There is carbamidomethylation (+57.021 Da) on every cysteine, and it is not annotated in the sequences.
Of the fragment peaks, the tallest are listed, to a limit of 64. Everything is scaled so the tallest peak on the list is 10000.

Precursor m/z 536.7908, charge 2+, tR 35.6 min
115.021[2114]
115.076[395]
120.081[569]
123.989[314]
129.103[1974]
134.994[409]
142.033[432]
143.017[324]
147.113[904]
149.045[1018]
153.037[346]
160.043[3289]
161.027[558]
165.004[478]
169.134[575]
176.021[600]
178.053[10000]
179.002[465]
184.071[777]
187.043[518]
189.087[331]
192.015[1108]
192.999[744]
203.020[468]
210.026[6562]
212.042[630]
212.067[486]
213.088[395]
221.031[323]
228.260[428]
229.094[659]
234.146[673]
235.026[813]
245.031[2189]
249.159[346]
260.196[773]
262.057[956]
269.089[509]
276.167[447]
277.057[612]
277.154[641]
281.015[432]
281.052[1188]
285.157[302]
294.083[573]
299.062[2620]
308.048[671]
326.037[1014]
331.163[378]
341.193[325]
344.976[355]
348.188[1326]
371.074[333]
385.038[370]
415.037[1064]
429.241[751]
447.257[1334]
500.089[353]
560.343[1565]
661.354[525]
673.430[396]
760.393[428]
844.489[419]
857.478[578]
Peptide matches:
1. NNGNILVNSK: 90%
Modifications: none
Molecular formula: C44H77N15O16
Precursor error: -0.2 ppm
Backbone bonds with an ion: 7 of 9
Observed mass: 1071.567 Da
Residues whose order the peaks leave open: G3-N4
Annotated peaks: 129.103 -> y1-H2O; 147.113 -> y1; 212.067 -> b2-NH3; 229.094 -> b2; 234.146 -> y2; 269.089 -> b3-NH3; 331.163 -> y3-NH3; 348.188 -> y3; 429.241 -> y4-H2O; 447.257 -> y4; 560.343 -> y5; 673.430 -> y6; 844.489 -> y8

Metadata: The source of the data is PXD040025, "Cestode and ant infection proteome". Species sampled: Temnothorax nylanderi. Enzymatic digestion was performed using trypsin. The mass spectrometer used was Q Exactive HF, with HCD as the fragmentation method.